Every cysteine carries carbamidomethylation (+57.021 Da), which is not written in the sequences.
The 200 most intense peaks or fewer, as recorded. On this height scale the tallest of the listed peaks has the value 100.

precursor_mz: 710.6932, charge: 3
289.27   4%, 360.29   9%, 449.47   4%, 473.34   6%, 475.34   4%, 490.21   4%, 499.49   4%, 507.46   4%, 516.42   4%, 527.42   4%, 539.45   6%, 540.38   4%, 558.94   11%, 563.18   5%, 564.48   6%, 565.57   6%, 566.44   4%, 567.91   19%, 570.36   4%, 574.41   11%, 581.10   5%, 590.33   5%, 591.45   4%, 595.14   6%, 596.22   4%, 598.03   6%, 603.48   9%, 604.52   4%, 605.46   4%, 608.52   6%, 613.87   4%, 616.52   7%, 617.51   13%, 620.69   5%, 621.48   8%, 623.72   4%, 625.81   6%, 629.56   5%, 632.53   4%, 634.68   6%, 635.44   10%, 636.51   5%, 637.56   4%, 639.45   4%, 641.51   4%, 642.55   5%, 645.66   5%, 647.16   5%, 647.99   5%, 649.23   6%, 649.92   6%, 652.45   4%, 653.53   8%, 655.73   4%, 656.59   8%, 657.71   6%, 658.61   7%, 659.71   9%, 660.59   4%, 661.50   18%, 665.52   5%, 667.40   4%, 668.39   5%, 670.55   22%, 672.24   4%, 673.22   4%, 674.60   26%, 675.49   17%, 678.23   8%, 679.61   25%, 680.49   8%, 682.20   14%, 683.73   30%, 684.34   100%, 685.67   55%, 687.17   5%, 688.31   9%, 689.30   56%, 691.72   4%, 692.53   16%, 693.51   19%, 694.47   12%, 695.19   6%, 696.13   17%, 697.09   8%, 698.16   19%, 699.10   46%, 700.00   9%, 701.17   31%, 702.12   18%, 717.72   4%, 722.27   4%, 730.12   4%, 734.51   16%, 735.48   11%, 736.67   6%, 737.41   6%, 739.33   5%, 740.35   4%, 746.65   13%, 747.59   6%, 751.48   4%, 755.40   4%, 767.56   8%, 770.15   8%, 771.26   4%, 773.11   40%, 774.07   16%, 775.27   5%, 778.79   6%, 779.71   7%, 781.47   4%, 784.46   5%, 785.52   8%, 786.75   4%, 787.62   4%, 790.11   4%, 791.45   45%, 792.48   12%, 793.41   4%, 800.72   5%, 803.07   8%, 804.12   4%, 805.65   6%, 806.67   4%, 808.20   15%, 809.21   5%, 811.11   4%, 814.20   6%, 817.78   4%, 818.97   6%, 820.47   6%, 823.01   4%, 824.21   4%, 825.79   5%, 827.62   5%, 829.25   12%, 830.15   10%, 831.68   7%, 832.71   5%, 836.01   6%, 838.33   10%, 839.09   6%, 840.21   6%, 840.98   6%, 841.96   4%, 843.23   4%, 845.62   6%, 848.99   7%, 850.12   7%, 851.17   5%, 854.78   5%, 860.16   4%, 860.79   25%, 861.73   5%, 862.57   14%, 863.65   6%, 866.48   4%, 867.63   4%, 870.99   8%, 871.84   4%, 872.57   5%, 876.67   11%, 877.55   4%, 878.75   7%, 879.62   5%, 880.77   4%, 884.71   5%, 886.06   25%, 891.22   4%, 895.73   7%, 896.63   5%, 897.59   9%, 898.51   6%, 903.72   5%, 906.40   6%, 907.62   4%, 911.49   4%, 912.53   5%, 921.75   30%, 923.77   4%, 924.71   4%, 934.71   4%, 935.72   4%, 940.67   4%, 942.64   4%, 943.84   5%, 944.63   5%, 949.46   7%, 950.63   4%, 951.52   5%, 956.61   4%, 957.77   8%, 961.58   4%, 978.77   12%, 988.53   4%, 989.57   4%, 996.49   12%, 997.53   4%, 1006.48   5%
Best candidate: TKYDYIIVGAGSAGCTLANR (near certain)
Elemental formula: C92H148N26O30S | Intensity explained: 20% | Organism: Magallana gigas | Precursor neutral mass: 2129.058 Da | Residues whose order the peaks leave open: T1-I7, G9-G11
Matched peaks:
360.29  y3 +ANR
574.41  y5 +TL
734.51  y6 +C
791.45  y7 +G
862.57  y8 +A
949.46  y9 +S
567.91  y12 2+ +GAG
617.51  y13 2+ +V
897.59  b7
996.49  b8 +V
670.55  b13 2+
699.10  b14 2+ +G
829.25  b16 2+ +CT
886.06  b17 2+ +L
921.75  b18 2+ +A
978.77  b19 2+ +N
661.50  b13-H2O 2+
792.48  y7 M+1
863.65  y8 M+1
898.51  b7 M+1
950.63  y9 M+1
997.53  b8 M+1

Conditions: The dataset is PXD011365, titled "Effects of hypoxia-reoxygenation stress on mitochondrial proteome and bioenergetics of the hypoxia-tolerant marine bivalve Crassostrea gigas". Derived from Magallana gigas. Cleavage enzyme: trypsin. Low-resolution MS/MS; allow 0.5 m/z on fragment masses.